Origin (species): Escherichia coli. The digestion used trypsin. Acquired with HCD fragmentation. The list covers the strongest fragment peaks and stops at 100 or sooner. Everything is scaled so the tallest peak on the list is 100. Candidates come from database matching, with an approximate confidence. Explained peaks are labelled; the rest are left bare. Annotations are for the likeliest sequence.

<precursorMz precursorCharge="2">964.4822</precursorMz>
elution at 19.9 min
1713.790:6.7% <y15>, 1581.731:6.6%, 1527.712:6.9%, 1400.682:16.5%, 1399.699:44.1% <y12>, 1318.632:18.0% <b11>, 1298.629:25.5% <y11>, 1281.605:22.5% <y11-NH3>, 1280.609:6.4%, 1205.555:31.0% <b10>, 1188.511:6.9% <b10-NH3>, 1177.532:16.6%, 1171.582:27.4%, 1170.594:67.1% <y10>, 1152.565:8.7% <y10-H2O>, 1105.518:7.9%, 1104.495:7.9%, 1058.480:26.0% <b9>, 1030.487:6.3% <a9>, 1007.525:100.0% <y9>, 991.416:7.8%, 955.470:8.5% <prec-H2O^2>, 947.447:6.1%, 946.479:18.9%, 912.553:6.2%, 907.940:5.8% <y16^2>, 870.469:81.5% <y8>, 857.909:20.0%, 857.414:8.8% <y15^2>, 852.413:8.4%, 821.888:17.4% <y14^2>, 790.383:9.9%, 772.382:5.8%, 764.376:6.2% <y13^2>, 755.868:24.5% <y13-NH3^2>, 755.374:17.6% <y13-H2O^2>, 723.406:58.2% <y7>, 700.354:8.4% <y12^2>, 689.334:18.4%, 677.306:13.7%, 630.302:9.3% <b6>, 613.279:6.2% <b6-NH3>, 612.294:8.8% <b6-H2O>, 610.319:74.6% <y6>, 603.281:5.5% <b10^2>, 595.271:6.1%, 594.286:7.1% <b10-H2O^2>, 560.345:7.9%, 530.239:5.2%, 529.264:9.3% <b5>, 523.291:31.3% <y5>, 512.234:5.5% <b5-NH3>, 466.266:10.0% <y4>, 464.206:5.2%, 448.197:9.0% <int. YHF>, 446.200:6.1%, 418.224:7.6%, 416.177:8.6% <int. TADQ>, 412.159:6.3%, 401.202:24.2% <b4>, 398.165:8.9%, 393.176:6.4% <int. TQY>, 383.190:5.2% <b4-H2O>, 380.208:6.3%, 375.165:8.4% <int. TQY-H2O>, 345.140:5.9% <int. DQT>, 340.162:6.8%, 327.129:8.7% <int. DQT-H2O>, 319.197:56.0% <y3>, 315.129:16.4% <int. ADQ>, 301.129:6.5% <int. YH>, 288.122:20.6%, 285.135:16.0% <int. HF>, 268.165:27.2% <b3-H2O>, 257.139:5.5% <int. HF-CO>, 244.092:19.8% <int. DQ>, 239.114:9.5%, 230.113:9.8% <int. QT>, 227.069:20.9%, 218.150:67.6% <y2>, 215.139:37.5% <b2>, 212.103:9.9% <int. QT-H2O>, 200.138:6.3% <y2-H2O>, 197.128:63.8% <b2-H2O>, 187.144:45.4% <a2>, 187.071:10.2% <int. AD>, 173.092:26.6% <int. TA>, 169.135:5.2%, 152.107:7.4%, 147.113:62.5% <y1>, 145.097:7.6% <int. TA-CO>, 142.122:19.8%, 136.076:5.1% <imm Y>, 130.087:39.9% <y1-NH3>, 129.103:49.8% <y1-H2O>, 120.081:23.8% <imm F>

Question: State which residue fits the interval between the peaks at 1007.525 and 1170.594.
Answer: The residue matching the gap of 163.069 is tyrosine (Y), residue mass 163.063.

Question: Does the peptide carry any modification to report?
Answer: No reportable modification.

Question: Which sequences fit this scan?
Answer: LTADQTQYHFLSGFTAK
Est. probability: 99%